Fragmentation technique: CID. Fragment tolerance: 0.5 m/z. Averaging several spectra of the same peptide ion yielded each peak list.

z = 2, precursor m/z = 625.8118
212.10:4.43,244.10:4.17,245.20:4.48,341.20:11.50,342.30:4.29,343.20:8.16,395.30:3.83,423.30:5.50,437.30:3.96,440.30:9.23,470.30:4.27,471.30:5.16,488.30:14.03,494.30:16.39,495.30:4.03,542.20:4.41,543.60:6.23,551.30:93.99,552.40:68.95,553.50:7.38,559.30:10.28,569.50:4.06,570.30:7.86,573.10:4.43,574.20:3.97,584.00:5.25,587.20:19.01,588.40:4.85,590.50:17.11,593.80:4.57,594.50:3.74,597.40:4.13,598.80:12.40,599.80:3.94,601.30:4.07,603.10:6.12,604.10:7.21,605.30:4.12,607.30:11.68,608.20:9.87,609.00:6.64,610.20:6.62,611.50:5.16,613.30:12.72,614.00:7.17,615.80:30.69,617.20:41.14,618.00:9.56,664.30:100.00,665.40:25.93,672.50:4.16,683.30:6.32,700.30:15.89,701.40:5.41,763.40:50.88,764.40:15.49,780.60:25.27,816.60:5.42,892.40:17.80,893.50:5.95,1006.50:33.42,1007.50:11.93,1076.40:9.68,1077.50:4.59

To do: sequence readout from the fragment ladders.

With m/z 625.8118 and charge 2+, the precursor has a neutral mass of 1249.609 Da.

y series, read from the C-terminus, starting from water plus a proton (19.018):
y ion 437.30: +418.28 = an unread stretch
y ion 494.30: +57.00 = G
y ion 551.30: +57.00 = G
y ion 664.30: +113.00 = L/I
y ion 763.40: +99.10 = V
y ion 892.40: +129.00 = E
y ion 1006.50: +114.10 = N
Difference between MH+ and the last y ion: 244.12 = possibly D + E, or F + P, or L/I + M, or M(+15.99) + P

The b ions, taken from the N-terminus, build up from a proton (1.007):
b2 245.20: +244.19 = possibly D + E, or F + P, or L/I + M, or M(+15.99) + P
b4 488.30: +243.10 = possibly D + K/Q, or E + N, or G + W, or R + S
b5 587.20: +98.90 = V
b6 700.30: +113.10 = L/I
b ion 1076.40: +376.10 = an unread stretch
Step from the final b ion to the whole peptide (MH+ - H2O): 156.21 = R

The complement of y 437.30 lies 262.08 from b 1076.40: possibly D + F, or D + M(+15.99), or M + M, or V + Y

So far the sequence reads <244.19>NEVLGG<262.08>R, with masses in place of the unread parts. Each L may be isoleucine.

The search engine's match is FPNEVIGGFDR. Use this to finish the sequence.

FP weighs 244.121, for the gap of 244.19.
FD weighs 262.095, for the gap of 262.08.
Its calculated mass is 1249.609 Da, and the precursor gives 1249.609.

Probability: 99%
Interpreted peaks: y3 (437.30), y4 (494.30), y5 (551.30), y6 (664.30), y7 (763.40), y8 (892.40), y9 (1006.50), b2 (245.20), b4 (488.30), b5 (587.20), b6 (700.30), b10 (1076.40), b3-18 (341.20), b4-18 (470.30), b4-17 (471.30), b5-17 (570.30), b6-17 (683.30), a5 (559.30), p-18^2+ (617.20), y4 isotope (495.30), y6 isotope (665.40), b6 isotope (701.40), y7 isotope (764.40), y8 isotope (893.50), y9 isotope (1007.50), b10 isotope (1077.50)